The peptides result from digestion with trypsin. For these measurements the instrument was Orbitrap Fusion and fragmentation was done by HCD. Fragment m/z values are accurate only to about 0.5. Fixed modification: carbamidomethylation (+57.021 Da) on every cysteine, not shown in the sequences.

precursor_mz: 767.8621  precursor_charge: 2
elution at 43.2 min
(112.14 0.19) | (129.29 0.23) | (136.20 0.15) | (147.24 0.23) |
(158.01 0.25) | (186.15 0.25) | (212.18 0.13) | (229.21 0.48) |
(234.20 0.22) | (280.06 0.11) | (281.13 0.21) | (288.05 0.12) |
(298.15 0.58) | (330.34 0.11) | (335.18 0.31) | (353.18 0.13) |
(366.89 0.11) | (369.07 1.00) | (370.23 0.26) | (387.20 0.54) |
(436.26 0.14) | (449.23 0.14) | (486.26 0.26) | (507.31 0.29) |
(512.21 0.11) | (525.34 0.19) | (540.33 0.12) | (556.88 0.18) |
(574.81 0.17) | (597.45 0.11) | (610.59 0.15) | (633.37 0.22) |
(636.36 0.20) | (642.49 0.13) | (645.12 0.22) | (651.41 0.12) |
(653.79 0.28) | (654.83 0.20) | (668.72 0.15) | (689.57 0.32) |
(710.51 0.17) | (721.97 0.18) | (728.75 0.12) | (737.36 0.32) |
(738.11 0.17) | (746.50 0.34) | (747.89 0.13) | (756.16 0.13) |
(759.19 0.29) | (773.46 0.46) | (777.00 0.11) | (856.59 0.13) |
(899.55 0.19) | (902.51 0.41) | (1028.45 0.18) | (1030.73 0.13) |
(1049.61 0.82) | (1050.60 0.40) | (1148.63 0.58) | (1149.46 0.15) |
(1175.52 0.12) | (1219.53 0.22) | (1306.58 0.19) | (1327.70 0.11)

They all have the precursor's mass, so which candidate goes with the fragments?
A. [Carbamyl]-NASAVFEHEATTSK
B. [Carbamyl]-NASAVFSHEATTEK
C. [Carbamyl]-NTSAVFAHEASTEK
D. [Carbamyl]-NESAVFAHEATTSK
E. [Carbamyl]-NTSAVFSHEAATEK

Which one? A, [Carbamyl]-NASAVFEHEATTSK. Matching the b and y ions to the spectrum gives 25 for A, 16 for B, 4 for C, 13 for D and 4 for E.

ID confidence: 0.90
Labelled peaks: 147.24 is y1+, 158.01 is b1+, 212.18 is b2-NH3+, 229.21 is b2+, 234.20 is y2+, 298.15 is b3-H2O+, 335.18 is y3+, 387.20 is b4+, 436.26 is y4+, 486.26 is b5+, 507.31 is y5+, 525.34 is y9++, 574.81 is y10++, 610.59 is y11++, 633.37 is b6+, 636.36 is y6+, 651.41 is b12++, 653.79 is y12++, 689.57 is y13++, 759.19 is precursor-H2O++, 773.46 is y7+, 899.55 is b8+, 902.51 is y8+, 1028.45 is b9+, 1049.61 is y9+, 1050.60 is y9+ 13C, 1148.63 is y10+, 1149.46 is y10+ 13C, 1219.53 is y11+, 1306.58 is y12+